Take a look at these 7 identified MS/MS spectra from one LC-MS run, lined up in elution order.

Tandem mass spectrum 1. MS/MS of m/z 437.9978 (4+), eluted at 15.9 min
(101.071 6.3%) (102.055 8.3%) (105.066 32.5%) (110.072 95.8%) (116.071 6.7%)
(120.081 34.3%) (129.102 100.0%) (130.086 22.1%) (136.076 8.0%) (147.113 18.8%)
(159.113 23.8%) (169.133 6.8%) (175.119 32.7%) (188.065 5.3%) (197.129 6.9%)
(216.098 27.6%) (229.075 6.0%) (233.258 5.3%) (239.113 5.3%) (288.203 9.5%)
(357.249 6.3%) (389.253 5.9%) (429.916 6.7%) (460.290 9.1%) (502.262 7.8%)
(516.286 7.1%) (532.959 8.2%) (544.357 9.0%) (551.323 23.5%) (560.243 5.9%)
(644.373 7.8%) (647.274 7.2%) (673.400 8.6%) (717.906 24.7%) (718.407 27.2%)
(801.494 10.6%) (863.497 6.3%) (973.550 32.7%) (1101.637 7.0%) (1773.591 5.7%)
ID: VSQFSVKGDKEQKLR 0.99
Formula: C76H129N23O24; Protein: Calcineurin subunit B type 1 (PPP3R1, P63098); Position in protein: 79-93; Observed mass: 1747.962 Da
Fragment assignments:
mz,ion
101.071,immonium Q
102.055,immonium E
120.081,immonium F
159.113,a2
175.119,y1
288.203,y2
429.916,y11+++
544.357,y4
551.323,y9++
644.373,y11++
673.400,y5
717.906,y12++
718.407,y12++ isotope
801.494,y6
973.550,y8
1101.637,y9

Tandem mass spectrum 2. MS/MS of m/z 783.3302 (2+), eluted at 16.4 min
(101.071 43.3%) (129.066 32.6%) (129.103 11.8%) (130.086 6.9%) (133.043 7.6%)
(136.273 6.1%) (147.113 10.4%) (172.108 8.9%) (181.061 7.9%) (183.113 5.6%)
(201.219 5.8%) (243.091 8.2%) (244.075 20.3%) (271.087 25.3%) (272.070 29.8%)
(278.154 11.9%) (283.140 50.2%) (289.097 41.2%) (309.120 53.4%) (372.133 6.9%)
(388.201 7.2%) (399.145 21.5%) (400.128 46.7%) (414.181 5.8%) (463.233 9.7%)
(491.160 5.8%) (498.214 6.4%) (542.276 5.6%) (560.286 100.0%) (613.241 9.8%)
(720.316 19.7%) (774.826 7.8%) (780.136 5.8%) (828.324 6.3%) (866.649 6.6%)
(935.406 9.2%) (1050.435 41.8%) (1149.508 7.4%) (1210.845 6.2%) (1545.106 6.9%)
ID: QC[+57.0215]QVDSQC[+57.0215]PGQMK 0.99
Formula: C60H100N20O23S3; Protein: WAP four-disulfide core domain protein 2 (WFDC2, Q14508); Position in protein: 96-108; Observed mass: 1564.646 Da
Fragment assignments:
mz,ion
101.071,a1
129.103,y1-H2O
130.086,y1-NH3
133.043,immonium C(cam)
147.113,y1
271.087,b2-H2O
272.070,b2-NH3
278.154,y2
283.140,int PGQ
289.097,b2
388.201,y3-H2O
399.145,b3-H2O
400.128,b3-NH3
414.181,int PGQM
463.233,y4
498.214,b4-H2O
560.286,y5
613.241,b5-H2O
720.316,y6
828.324,b7-H2O
935.406,y8
1050.435,y9
1149.508,y10

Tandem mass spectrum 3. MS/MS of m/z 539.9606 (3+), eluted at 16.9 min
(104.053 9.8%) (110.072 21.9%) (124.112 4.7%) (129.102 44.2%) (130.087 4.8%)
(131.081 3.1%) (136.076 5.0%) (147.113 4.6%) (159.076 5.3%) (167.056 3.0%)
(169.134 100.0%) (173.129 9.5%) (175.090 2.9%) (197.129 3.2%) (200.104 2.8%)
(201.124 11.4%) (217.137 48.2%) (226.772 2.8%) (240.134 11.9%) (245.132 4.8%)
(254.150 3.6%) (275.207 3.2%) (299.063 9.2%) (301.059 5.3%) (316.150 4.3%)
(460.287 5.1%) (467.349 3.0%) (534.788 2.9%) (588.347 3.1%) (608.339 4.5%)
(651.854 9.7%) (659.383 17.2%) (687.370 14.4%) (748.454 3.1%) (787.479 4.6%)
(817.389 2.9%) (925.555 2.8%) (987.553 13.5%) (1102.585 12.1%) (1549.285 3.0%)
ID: LMASLDAEKAQGQKK 0.99
Formula: C68H120N20O23S; Protein: Bone marrow stromal antigen 2 (BST2, Q10589); Position in protein: 98-112; Observed mass: 1616.860 Da
Fragment assignments:
mz,ion
104.053,immonium M
129.102,y1-H2O
130.087,y1-NH3
147.113,y1
217.137,a2
245.132,b2
275.207,y2
316.150,int SLD
460.287,y4
588.347,y5
608.339,y11++
651.854,y12++
659.383,y6
687.370,y13++
787.479,y7
987.553,y9
1102.585,y10

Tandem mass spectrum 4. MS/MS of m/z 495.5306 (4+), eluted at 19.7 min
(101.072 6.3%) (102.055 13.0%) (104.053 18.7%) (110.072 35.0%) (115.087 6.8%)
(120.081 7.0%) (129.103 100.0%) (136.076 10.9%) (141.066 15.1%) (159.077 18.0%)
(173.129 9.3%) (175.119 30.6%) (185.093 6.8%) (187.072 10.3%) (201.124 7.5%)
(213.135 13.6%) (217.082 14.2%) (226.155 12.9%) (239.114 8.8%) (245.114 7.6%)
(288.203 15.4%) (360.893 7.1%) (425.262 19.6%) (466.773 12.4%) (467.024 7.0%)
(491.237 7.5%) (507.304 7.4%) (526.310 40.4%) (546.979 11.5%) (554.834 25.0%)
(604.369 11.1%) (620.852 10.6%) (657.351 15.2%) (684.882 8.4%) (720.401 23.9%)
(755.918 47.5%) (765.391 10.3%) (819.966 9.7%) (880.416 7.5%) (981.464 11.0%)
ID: DPKKAAQIRSQVMTHLR 0.99
Formula: C84H147N29O24S; Protein: Amyloid-beta precursor protein (APP, P05067); Position in protein: 519-535; Observed mass: 1978.093 Da
Fragment assignments:
mz,ion
101.072,immonium Q
104.053,immonium M
110.072,immonium H
175.119,y1
185.093,a2
213.135,y3++
226.155,int PK
239.114,int TH
288.203,y2
425.262,y3
466.773,y16++++
467.024,y16++++ isotope
526.310,y4
546.979,y14+++
620.852,y10++
657.351,y5
684.882,y11++
720.401,y12++
755.918,y13++
819.966,y14++

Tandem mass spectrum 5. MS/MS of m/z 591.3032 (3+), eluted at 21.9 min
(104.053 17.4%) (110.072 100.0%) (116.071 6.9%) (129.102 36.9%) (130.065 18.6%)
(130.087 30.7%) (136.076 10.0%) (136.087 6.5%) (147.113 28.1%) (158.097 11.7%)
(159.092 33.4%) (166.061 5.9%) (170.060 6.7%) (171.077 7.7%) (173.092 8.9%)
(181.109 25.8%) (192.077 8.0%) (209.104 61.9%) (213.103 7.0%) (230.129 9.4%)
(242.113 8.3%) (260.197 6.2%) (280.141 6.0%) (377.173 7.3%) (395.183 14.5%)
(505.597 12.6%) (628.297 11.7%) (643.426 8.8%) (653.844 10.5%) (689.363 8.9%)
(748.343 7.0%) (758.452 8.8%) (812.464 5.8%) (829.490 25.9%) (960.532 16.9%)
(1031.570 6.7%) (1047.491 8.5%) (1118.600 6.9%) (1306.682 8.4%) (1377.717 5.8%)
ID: WAHASTSAMADRINIK 0.99
Formula: C76H122N24O23S; Protein: Cathepsin Z (CTSZ, Q9UBR2); Position in protein: 93-108; Observed mass: 1770.888 Da
Fragment assignments:
mz,ion
104.053,immonium M
110.072,immonium H
129.102,y1-H2O
130.087,y1-NH3
147.113,y1
159.092,immonium W
181.109,int AH-CO
209.104,int AH
230.129,a2
260.197,y2
280.141,int AHA
377.173,b3-H2O
395.183,b3
505.597,y14+++
643.426,y5
653.844,y12++
689.363,y13++
748.343,b14-NH3++
758.452,y6
812.464,y7-NH3
829.490,y7
960.532,y8
1031.570,y9
1118.600,y10
1306.682,y12
1377.717,y13

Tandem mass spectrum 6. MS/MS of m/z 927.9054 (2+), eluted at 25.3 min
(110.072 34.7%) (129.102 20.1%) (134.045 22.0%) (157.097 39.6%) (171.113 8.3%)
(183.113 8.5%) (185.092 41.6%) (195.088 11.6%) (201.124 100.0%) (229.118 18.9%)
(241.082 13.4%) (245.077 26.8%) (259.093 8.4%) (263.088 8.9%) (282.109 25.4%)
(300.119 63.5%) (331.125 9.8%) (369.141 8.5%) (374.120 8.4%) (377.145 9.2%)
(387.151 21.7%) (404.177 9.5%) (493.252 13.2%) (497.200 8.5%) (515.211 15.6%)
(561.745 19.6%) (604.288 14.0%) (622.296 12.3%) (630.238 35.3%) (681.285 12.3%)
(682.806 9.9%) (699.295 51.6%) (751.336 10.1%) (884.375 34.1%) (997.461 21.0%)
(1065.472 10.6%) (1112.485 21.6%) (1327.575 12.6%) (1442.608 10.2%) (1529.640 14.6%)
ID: N[+0.9840]LPSDSQDLGQHGLEED 0.99
Formula: C75H115N21O34; Protein: Serglycin (SRGN, P10124); Position in protein: 139-155; Observed mass: 1853.796 Da
Fragment assignments:
mz,ion
110.072,immonium H
134.045,y1
157.097,int PS-CO
171.113,int LG
185.092,int PS
195.088,int HG
201.124,a2
229.118,b2
241.082,int EE-H2O
245.077,y2-H2O
259.093,int EE
263.088,y2
282.109,int PSD-H2O
300.119,int PSD
331.125,int DSQ
374.120,y3-H2O
387.151,int PSDS
515.211,int PSDSQ
630.238,int PSDSQD
681.285,y6-H2O
699.295,y6
884.375,y8
997.461,y9
1112.485,y10
1327.575,y12
1442.608,y13
1529.640,y14

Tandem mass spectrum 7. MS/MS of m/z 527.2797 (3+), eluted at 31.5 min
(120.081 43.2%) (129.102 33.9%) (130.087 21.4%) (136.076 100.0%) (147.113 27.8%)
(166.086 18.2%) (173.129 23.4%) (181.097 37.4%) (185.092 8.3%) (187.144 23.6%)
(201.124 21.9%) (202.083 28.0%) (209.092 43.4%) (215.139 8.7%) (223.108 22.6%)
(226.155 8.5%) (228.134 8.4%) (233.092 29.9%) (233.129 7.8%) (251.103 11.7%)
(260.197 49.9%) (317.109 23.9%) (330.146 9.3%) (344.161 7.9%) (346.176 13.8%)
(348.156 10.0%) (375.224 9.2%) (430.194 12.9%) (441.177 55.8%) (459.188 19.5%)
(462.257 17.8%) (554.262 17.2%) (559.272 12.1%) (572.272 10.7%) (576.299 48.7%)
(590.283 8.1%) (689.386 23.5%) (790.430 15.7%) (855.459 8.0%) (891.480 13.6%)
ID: Q[+0.9840]PYSLVTTLNSDLK 0.99
Formula: C70H114N16O25; Protein: Apolipoprotein B-100 (APOB, P04114); Position in protein: 1789-1802; Observed mass: 1578.817 Da
Fragment assignments:
mz,ion
129.102,y1-H2O
130.087,y1-NH3
136.076,immonium Y
147.113,y1
173.129,int SL-CO
187.144,int TL-CO
201.124,int SL
202.083,int NS
209.092,b2-H2O
215.139,int TL
223.108,int YS-CO
228.134,int LN
233.092,int YS-H2O
251.103,int YS
260.197,y2
317.109,int NSD
330.146,int PYS-H2O
348.156,int PYS
375.224,y3
430.194,int LNSD
459.188,b4-H2O
462.257,y4
559.272,y5-NH3
572.272,b5-H2O
576.299,y5
590.283,b5
689.386,y6
790.430,y7
891.480,y8

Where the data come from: Source species: Homo sapiens. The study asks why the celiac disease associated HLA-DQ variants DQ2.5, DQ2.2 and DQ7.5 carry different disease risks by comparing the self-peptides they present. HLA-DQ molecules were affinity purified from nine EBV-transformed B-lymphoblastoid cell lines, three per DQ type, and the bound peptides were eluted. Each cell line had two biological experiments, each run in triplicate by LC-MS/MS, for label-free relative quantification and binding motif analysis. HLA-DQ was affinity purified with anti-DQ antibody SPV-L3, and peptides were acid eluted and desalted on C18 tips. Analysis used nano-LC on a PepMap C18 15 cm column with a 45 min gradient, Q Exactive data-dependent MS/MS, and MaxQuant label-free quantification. Conditions of this sample: strain: EBV-transformed B-lymphoblastoid cell line; material: cells; medium: RPMI with 10% fetal calf serum; extract: HLA-DQ bound peptides, anti-DQ affinity purification and acid elution; method: nano-LC C18, Q Exactive data-dependent acquisition, positive mode. Ion dissociation was performed by HCD.